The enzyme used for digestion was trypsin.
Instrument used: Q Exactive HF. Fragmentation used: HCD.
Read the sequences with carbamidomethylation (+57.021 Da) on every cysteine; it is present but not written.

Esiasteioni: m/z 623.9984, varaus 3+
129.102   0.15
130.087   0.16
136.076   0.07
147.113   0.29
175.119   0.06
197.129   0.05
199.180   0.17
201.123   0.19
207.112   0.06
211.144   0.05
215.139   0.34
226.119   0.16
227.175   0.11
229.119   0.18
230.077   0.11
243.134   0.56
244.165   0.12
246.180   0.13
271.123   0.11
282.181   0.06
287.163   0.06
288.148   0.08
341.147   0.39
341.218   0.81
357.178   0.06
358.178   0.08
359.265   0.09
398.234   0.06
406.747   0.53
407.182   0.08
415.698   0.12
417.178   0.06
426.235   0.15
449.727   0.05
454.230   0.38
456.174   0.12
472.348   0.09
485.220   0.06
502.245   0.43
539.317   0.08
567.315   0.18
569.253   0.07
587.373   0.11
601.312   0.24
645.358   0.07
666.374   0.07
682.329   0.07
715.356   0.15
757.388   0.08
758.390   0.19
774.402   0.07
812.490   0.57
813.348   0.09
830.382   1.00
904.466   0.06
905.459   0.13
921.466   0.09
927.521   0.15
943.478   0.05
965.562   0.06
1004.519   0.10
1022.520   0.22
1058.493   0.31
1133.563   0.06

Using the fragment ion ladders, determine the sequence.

For the precursor at m/z 623.9984 in charge state 3+, the neutral mass is 1868.973 Da.

Here is the y series, read from the C-terminus and starting from water plus a proton (19.018):
y1 147.113: +128.095 = K
y2 246.180: +99.067 = V
y3 359.265: +113.085 = L/I
y4 472.348: +113.083 = L/I
y5 587.373: +115.025 = D
y7 812.490: +225.117 = a gap that could be P + Q
y8 927.521: +115.031 = D
Last y ion to whole peptide (MH+): 942.46 = a gap (residues unknown)

b ions read from the N-terminal end; the starting point is a proton (1.007):
b2 288.148: +287.141 = a gap that could be M + R, or T + W
b4 502.245: +214.097 = a gap that could be D + V
b5 601.312: +99.067 = V
b6 715.356: +114.044 = N
b7 830.382: +115.026 = D
b8 943.478: +113.096 = L/I
b9 1058.493: +115.015 = D

Result: [287.141 Da][214.097 Da]VNDLD[225.117 Da]DLLVK, incomplete where a mass is shown. L = Leu or Ile.

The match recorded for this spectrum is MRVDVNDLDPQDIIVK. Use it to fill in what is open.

The gap of 287.141 is MR, calculated 287.142.
The gap of 214.097 is VD, calculated 214.095.
The gap of 225.117 is PQ, calculated 225.111.
Whole peptide: calculated 1868.967 Da, measured 1868.973.

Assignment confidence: 0.99
What each peak is: y1-H2O 129.102 | y1-NH3 130.087 | y1 147.113 | int DL-CO 201.123 | int PQ 226.119 | int DL 229.119 | int ND 230.077 | y2 246.180 | b2-NH3 271.123 | b2 288.148 | int DPQ 341.147 | int QDI 357.178 | b6^2 358.178 | y3 359.265 | y7-NH3^2 398.234 | y7^2 406.747 | b7-NH3^2 407.182 | b7^2 415.698 | int LDPQ 454.230 | int DPQD 456.174 | y4 472.348 | b4-NH3 485.220 | b4 502.245 | int PQDII 567.315 | y5 587.373 | b5 601.312 | b6 715.356 | y7 812.490 | b7-NH3 813.348 | b7 830.382 | y8 927.521 | b8 943.478 | b9 1058.493
Probable second peptide in the scan: ILTFEIEVER, charge 2, m/z 624.85; its peaks: y1 175.119 | b2 227.175 | y5 645.358 | y6 774.402 | y7 921.466 | y8 1022.520